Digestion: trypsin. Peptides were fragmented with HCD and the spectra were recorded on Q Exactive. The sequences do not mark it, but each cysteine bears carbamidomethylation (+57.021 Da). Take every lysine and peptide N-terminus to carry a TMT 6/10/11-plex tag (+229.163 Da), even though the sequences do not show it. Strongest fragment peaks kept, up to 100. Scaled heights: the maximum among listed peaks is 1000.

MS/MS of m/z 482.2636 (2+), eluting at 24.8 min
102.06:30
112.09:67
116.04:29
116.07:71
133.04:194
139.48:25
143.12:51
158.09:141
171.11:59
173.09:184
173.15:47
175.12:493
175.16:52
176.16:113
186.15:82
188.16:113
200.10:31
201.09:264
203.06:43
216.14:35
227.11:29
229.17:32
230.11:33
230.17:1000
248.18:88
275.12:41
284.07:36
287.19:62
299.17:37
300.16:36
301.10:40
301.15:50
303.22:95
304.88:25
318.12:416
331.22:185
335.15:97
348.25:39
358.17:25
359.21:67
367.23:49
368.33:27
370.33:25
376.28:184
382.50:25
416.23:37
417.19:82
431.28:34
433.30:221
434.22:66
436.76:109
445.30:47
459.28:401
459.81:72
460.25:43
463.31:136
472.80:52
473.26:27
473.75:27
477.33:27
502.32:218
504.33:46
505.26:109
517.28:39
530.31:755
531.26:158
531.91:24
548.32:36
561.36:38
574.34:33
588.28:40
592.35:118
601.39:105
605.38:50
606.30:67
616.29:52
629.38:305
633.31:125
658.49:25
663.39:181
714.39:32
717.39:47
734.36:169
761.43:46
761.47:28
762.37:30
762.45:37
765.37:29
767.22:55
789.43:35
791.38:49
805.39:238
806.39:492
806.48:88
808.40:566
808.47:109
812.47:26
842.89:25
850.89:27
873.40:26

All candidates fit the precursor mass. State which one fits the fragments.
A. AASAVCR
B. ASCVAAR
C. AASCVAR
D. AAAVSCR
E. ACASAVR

The answer is A. Looking at matched b and y ions, we get 7 for A, 2 for B, 4 for C, 4 for D and 2 for E.

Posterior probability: 90%
Fragment matches: 112.09 [Imm-R-NH3]; 133.04 [Imm-C(cam)]; 158.09 [y1-NH3]; 175.12 [y1]; 230.11 [int. ASA]; 230.17 [tag ion]; 318.12 [y2-NH3]; 335.15 [y2]; 417.19 [y3-NH3]; 431.28 [a3]; 434.22 [y3]; 459.28 [b3]; 473.26 [prec-H2O++]; 473.75 [prec-NH3++]; 502.32 [a4]; 505.26 [y4]; 530.31 [b4]; 601.39 [a5]; 629.38 [b5]